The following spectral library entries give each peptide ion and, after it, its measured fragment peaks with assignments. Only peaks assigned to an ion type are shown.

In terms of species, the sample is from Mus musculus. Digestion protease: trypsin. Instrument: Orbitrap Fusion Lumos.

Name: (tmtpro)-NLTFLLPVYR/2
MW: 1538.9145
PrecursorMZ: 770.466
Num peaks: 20
120.081 15 immonium F
136.076 15 immonium Y
169.133 15 internal PV-CO
175.119 89 y1
197.128 20 internal PV
305.214 36 whole tag
321.156 40 y2-NH3
419.258 57 b1
517.279 40 y4-NH3
532.342 22 b2
534.304 75 y4
615.378 16 b3-H2O
633.390 33 b3
647.389 23 y5
760.467 18 y6
893.543 100 b5
907.541 47 y7
1006.626 55 b6
1008.588 48 y8
1121.674 35 y9
Match confidence: 99%

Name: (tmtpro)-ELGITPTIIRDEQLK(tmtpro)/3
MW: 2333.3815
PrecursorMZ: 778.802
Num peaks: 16
305.214 41 whole tag
434.257 100 b1
451.319 82 y1
547.340 34 b2
564.404 26 y2
604.362 56 b3
675.436 22 y3-NH3
689.451 20 a4
692.464 13 y3
717.446 59 b4
818.494 64 b5
821.504 18 y4
936.529 16 y5
951.071 18 y14^2
1516.903 25 y10
1617.947 29 y11
Match confidence: 99%